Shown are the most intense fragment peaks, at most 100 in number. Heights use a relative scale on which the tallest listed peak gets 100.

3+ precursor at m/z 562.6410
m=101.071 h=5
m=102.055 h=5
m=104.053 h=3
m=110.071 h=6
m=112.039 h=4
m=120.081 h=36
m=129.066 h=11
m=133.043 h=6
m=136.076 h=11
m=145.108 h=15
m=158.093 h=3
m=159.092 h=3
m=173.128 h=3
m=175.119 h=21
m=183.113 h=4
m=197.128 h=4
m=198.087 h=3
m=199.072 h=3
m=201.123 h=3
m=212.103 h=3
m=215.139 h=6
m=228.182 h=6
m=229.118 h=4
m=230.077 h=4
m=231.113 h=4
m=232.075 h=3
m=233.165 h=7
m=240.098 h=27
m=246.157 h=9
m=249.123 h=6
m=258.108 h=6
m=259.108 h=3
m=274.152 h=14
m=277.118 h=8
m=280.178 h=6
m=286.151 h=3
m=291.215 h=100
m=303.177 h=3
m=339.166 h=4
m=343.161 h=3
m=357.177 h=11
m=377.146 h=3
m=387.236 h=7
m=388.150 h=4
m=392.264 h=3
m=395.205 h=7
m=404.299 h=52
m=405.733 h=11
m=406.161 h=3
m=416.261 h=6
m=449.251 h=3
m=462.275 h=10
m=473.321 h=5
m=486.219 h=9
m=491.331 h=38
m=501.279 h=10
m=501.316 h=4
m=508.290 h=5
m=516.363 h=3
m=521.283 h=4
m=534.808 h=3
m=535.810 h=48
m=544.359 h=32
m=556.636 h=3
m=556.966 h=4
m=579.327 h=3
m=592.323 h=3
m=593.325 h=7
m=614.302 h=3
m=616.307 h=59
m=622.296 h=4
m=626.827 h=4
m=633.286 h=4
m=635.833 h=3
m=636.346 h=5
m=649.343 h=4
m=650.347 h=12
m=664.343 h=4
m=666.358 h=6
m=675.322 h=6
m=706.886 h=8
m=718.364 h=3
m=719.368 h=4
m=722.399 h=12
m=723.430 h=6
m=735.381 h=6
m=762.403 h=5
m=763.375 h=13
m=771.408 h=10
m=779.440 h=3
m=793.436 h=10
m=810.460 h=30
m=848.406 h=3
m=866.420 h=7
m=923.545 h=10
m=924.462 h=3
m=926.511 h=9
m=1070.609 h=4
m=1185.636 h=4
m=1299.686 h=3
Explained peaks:
291.215: y1 +K[+144.1021]
1185.636: y9
593.325: y9^2
1299.686: y10 +N
650.347: y10^2
706.886: y11^2 +L
274.152: b1 +[+144.1021]-E
387.236: b2 +L
501.279: b3 +N
246.157: a1
556.636: parent-18^3
556.966: parent-17^3
102.055: immonium E
104.053: immonium M
120.081: immonium F
Best match: [+144.1021]-ELNVM[+15.9949]FIETSAK[+144.1021] - 0.25

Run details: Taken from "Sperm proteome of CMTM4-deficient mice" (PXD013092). Species: Mus musculus. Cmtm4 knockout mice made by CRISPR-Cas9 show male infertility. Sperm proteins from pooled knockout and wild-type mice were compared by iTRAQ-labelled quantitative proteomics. Recorded for this sample: material: sperm; itraq mix: Cmtm4 knockout and wild type. Digest: trypsin. Run on Q Exactive.